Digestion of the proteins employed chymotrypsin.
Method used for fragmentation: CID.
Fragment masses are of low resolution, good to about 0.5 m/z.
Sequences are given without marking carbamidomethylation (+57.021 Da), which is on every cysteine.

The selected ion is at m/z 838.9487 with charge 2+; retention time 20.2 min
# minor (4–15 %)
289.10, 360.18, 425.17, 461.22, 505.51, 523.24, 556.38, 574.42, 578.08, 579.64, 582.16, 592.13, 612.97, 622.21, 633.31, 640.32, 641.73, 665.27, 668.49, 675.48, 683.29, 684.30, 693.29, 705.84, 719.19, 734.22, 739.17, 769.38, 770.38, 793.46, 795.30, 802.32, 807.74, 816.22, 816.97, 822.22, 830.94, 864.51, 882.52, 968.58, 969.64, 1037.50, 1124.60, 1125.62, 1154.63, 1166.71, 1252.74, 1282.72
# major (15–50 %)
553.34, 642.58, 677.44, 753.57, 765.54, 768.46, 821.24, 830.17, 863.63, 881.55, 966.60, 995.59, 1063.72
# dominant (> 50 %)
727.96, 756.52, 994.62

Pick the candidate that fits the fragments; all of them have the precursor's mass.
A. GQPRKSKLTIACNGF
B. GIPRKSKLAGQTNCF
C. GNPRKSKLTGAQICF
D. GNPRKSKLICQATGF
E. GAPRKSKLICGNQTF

Selected: D, GNPRKSKLICQATGF.

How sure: very high, 99%
Marked peaks: 994.62 -> b9, 727.96 -> b13++, 756.52 -> b14++, 830.17 -> precursor-H2O++, 677.44 -> b12++, 768.46 -> b7, 753.57 -> y13++, 881.55 -> b8, 553.34 -> b5, 995.59 -> b9 isotope, 863.63 -> b8-H2O, 966.60 -> a9, 665.27 -> y6-H2O, 523.24 -> y5, 769.38 -> b7 isotope, 1124.60 -> y10, 640.32 -> b6, 882.52 -> b8 isotope, 1252.74 -> y11, 1037.50 -> y9, 1154.63 -> b10, 683.29 -> y6, 622.21 -> b6-H2O, 425.17 -> b4, 1125.62 -> y10 isotope, 684.30 -> y6 isotope, 1282.72 -> b11